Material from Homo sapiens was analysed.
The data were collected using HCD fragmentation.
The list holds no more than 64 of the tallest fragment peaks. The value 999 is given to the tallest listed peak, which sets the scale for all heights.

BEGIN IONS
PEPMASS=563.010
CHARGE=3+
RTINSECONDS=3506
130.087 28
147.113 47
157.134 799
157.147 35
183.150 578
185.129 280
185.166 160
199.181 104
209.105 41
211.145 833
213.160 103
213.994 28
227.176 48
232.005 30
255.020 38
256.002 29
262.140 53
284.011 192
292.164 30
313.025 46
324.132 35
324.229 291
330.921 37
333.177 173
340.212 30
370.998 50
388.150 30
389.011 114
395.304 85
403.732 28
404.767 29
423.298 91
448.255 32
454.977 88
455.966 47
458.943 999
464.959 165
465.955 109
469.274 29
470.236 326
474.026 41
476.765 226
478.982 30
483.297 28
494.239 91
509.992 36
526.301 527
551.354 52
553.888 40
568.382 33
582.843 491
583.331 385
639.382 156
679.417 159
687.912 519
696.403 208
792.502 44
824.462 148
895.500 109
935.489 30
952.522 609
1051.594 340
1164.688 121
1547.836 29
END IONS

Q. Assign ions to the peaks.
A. 458.943 y13+++, 211.145 int. LP, 157.134 int. AL-CO, 952.522 y9, 183.150 int. LP-CO, 526.301 y10++, 687.912 y13++, 582.843 y11++, 1051.594 y10, 470.236 y4, 324.229 int. LPL, 185.129 int. AL, 476.765 y9++, 696.403 y6, 333.177 y3, 185.166 int. IV-CO, 639.382 y12++, 824.462 y7, 1164.688 y11, 895.500 y8, 199.181 int. LI-CO, 213.160 int. IV, 423.298 int. PLIV, 262.140 y2, 551.354 int. PLIVGA, 227.176 int. LI, 147.113 y1, 209.105 int. HA, 324.132 int. HAD, 448.255 y8++, 292.164 y5++, 935.489 y9-NH3, 403.732 y7-H2O++, 130.087 y1-NH3

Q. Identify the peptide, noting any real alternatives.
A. KALPLIVGAQLIHADK (90%)